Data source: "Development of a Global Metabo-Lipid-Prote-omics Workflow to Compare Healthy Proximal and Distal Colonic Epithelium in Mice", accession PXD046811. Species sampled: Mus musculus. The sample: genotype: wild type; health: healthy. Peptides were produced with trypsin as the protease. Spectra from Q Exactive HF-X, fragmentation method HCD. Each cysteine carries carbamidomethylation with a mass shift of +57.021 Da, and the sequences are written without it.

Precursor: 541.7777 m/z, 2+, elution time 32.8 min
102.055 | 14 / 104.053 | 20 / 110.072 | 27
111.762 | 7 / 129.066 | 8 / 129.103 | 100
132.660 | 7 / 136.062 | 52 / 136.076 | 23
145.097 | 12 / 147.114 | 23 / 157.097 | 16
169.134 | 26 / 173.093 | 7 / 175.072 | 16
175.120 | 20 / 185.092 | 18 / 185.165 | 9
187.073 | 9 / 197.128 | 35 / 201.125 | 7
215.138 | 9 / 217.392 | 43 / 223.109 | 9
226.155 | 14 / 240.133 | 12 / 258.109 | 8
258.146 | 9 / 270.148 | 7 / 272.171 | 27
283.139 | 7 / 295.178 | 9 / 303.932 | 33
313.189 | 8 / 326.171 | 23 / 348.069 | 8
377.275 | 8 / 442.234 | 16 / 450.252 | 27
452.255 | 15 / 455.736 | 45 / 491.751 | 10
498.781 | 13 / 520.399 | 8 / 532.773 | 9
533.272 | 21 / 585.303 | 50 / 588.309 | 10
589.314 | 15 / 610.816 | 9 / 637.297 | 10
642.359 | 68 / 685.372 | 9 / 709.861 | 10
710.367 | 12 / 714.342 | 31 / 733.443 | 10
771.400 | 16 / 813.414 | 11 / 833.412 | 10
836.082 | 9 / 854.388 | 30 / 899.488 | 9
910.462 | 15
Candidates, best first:
1. TAPVEPSPER (almost certain)
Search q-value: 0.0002
Protein: Consortin (Cnst, Q8CBC4)
Residues: 273-282
Taxon: Mus musculus
Measured neutral mass: 1081.541 Da
Stretches of unproven order: T1-A2, P6-E9
Annotated peaks:
y5: 585.303
y8²⁺: 455.736
y6: 714.342
prec-NH3²⁺: 533.272
y1: 175.120
y8: 910.462
imm. E: 102.055
a2: 145.097
y7: 813.414
prec-H2O²⁺: 532.773
b2: 173.093
b3: 270.148